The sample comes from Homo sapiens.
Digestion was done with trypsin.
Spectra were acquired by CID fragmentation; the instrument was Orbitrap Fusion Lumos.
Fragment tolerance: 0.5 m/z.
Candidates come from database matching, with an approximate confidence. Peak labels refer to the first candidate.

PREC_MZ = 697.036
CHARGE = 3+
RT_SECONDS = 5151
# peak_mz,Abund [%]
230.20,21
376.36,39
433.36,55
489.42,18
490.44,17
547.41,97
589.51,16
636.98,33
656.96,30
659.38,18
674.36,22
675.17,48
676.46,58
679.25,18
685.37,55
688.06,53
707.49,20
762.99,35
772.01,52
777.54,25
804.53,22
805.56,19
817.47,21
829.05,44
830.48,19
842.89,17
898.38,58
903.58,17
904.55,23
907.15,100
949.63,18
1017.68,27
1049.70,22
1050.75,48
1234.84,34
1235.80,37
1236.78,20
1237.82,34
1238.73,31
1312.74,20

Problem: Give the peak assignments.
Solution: {"y1": 376.36, "y2": 433.36, "y3": 547.41, "y4": 676.46, "y5": 777.54, "y10 2+": 636.98, "y13 2+": 842.89, "y15 2+": 907.15, "b7": 817.47, "b12": 1312.74, "b12 2+": 656.96, "b13 2+": 707.49, "b14 2+": 772.01, "b15 2+": 829.05, "b14-H2O 2+": 762.99, "y4-NH3 or y16 3+": 659.38}

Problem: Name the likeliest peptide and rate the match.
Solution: LYGAQFHPEVGLTENGK(tmt) (confidence 99%)

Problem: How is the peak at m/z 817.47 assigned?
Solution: m/z 817.47 = b7; the first 7 residues (LYGAQFH), charge 1+.

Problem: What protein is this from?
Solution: GMP synthase [glutamine-hydrolyzing] (GMPS, P49915), residues 184 to 200.

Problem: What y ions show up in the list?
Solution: y1, y2, y3, y4, y5, y10, y13 and y15.

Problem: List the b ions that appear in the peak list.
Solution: b7, b12, b13, b14 and b15.